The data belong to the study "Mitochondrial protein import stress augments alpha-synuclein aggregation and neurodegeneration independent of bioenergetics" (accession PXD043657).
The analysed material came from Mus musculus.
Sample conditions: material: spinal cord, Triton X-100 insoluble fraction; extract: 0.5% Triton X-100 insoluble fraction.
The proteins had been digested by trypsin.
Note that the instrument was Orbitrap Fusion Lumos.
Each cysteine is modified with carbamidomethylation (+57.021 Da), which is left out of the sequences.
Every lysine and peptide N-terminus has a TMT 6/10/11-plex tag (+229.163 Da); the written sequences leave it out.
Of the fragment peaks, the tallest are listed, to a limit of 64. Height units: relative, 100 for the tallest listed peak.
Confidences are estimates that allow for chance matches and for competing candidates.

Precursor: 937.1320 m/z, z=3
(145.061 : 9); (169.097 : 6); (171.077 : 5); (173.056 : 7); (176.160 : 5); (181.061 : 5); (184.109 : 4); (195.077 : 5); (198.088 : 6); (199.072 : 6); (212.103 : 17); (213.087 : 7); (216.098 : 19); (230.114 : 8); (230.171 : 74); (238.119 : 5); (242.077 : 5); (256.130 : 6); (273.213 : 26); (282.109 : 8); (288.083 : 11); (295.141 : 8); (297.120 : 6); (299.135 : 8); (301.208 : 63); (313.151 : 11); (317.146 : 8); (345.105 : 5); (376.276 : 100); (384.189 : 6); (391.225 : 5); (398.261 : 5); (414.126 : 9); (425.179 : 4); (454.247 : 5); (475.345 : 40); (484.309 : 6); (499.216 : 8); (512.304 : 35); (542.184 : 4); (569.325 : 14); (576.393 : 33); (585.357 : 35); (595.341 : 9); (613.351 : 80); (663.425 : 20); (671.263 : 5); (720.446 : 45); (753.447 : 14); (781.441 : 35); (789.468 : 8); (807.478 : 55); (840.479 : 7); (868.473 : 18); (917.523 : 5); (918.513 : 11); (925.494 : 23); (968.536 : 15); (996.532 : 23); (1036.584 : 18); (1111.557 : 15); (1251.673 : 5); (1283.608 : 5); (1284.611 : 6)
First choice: APNTPASGAN(deam)GDGSMSQTQSGSTVK
Certainty: very high
Modifications: deamidation on N10; Molecular formula: C108[13C]8H191N31[15N]2O45S; Calculated mass: 2808.3602 Da; Share of listed intensity explained: 91%; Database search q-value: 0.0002; Taxon: Achromobacter lyticus; Observed mass: 2808.374 Da; Stretches of unproven order: P5-A6, G11-D12, G13-M15, S16-Q17, T18-Q19
Assigned peaks:
y1+ 376.276
y2+ 475.345
y3+ 576.393
y4+ 663.425
y5+ 720.446
y6+ 807.478
y8+ 1036.584
y10+ 1251.673
b1+ 301.208
b2+ 398.261
b3+ 512.304
b4+ 613.351
b6+ 781.441
b7+ 868.473
b8+ 925.494
b9+ 996.532
b10+ 1111.557
b12+ 1283.608
y6-H2O+ 789.468
y7-H2O+ 917.523
y7-NH3+ 918.513
b4-H2O+ 595.341
a1+ 273.213
a3+ 484.309
a4+ 585.357
a6+ 753.447
a7+ 840.479
a9+ 968.536
int. SG 145.061
int. PA 169.097
int. N(deam)G 173.056
int. PN-CO 184.109
int. NT-H2O 198.088
int. PN 212.103
int. NT 216.098
int. QT 230.114
int. PAS-H2O 238.119
int. PAS 256.130
int. N(deam)GD 288.083
int. PNT-H2O 295.141
int. SQT-H2O 299.135
int. PNT 313.151
int. SQT 317.146
int. N(deam)GDG 345.105
int. NTPA 384.189
int. PASGAN(deam) 499.216
tag ion 230.171
b12+ 13C 1284.611